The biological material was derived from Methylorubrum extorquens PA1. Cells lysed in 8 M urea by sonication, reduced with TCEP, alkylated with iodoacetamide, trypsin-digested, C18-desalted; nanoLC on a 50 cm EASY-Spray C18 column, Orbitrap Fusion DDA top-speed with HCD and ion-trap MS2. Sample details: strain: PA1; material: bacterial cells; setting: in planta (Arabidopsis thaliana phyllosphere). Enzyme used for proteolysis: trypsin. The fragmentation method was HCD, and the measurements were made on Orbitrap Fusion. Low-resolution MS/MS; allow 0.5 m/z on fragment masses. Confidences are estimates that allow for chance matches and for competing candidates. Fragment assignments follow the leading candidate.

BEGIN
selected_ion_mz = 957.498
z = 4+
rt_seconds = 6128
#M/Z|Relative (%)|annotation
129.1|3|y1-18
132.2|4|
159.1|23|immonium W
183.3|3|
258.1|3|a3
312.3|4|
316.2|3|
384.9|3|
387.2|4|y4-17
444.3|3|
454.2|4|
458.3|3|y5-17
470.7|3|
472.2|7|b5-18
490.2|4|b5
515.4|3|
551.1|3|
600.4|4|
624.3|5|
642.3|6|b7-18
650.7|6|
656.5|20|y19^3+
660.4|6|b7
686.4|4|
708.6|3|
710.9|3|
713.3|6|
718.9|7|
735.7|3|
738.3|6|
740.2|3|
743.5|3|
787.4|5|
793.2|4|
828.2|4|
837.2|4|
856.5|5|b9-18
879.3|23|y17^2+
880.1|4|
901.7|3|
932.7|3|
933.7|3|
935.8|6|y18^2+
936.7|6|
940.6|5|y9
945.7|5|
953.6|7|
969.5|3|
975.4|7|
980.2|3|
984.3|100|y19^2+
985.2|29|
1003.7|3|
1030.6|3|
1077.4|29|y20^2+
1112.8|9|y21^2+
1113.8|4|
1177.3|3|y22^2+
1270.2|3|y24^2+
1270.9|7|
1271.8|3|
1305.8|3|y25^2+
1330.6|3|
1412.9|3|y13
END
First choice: STPGFGITLTNQAGEEAWPITAATFILVHKEAADAAK
Estimated probability: 90%
Mods: none; Formula: C173H268N44O54; Calculated mass: 3825.9578 Da; Intensity explained: 58%; Backbone bonds with an ion: 12 of 36; Neutral mass: 3825.963 Da; Order not fixed by the main ion series: S1-F5, G6-I7, T8-Q12, G14-E15, T21-T24, F25-V28, H29-K37